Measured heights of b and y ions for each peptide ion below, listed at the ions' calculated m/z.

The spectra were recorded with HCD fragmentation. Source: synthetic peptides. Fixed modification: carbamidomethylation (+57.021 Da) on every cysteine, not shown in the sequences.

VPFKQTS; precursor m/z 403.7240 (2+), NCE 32
106.0499(80) <y1>
197.1284(60) <b2>
207.0975(70) <y2>
305.6634(10) <y5 2+>
335.1561(110) <y3>
354.1898(999) <y6 2+>
463.2511(250) <y4>
610.3195(350) <y5>
707.3723(230) <y6>

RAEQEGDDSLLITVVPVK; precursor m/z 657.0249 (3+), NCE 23
147.1128(87) <y1>
343.2340(434) <y3>
378.2549(87) <y7 2+>
434.7969(87) <y8 2+>
442.3024(261) <y4>
485.2467(43) <b4>
494.7020(261) <b9 2+>
541.3708(304) <y5>
551.2440(217) <b10 2+>
607.7860(434) <b11 2+>
614.2892(43) <b5>
642.4185(999) <y6>
664.3281(217) <b12 2+>
714.8519(174) <b13 2+>
755.5026(912) <y7>
786.3376(43) <b7>
813.9203(87) <b15 2+>
868.5866(478) <y8>
901.3646(87) <b8>
988.3967(304) <b9>
1101.4807(608) <b10>
1214.5648(304) <b11>

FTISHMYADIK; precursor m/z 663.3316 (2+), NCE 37
147.1128(999) <y1>
249.1234(240) <b2>
260.1969(929) <y2>
375.2238(60) <y3>
446.2609(50) <y4>
482.7315(40) <y8 2+>
586.2984(60) <b5>
609.3243(240) <y5>
717.3389(120) <b6>
740.3647(210) <y6>
877.4236(60) <y7>
964.4557(200) <y8>
1066.4662(150) <b9>